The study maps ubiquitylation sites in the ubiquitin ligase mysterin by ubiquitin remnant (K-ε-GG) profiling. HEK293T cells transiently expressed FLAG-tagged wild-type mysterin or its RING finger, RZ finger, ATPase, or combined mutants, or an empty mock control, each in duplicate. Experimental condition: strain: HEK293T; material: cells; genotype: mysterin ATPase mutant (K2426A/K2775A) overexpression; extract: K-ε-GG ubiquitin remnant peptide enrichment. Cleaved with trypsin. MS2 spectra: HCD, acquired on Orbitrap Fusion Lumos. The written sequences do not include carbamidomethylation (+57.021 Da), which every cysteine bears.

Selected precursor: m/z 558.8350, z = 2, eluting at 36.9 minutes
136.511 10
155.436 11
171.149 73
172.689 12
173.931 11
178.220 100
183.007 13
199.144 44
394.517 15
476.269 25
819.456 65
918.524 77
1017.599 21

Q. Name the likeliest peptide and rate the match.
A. VVVTK[+114.0429]TVEK
Confidence: confident

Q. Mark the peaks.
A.
- 171.149: a2
- 199.144: b2
- 476.269: y4
- 819.456: y6
- 918.524: y7
- 1017.599: y8

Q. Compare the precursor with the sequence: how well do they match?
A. Theory gives m/z 558.8348; the error is then +0.4 ppm.

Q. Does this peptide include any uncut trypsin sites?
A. No site was missed.